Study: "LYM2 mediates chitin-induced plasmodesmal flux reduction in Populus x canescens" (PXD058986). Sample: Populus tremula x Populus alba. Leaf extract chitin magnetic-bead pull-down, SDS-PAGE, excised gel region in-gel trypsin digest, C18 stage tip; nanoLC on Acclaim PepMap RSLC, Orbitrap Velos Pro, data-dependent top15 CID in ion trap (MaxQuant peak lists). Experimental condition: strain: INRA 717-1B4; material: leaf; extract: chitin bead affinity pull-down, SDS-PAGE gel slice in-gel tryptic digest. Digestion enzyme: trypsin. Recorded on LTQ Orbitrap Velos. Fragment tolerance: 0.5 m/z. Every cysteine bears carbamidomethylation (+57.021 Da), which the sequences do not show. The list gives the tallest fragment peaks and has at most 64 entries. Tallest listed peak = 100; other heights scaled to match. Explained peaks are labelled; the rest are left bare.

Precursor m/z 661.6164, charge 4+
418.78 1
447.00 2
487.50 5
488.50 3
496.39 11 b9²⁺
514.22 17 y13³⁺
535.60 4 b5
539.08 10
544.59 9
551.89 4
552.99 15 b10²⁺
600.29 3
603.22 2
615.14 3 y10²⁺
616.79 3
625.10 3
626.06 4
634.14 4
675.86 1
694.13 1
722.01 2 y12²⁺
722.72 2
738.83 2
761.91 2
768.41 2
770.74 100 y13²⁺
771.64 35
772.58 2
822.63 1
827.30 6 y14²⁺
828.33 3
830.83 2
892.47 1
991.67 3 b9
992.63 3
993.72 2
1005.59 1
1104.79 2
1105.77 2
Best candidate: VHGIQVDNQLPLTPM[+15.9949]PVLFRPQK
Assignment confidence: 0.90
Calculated monoisotopic mass: 2642.4367 Da
Explained intensity: 58%
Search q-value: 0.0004